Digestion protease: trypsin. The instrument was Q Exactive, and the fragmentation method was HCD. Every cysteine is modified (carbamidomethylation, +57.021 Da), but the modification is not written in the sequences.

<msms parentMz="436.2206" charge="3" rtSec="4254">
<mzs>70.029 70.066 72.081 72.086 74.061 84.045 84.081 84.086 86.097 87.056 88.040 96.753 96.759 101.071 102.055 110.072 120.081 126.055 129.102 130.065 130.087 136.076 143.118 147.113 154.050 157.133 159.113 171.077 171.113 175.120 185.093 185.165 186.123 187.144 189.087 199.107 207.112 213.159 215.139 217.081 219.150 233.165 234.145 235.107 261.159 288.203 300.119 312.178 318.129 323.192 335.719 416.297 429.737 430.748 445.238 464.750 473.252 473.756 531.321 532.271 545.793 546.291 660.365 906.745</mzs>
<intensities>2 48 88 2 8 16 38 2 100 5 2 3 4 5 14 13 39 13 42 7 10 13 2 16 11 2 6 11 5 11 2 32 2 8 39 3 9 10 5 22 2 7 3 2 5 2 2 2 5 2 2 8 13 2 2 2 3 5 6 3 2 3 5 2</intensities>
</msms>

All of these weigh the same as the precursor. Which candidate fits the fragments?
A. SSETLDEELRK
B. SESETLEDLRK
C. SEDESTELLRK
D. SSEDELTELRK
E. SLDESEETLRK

B (SESETLEDLRK).

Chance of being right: 0.98
Identified fragments: 86.097 is L/I immonium, 129.102 is y1-H2O, 189.087 is a2, 84.081 is K-NH3 immonium, 217.081 is b2, 84.045 is E-H2O immonium, 147.113 is y1, 102.055 is E immonium, 130.087 is y1-NH3, 74.061 is y1++, 416.297 is y3, 531.321 is y4, 660.365 is y5, 318.129 is SET internal, 88.040 is D immonium, 300.119 is SET-H2O internal, 545.793 is y9++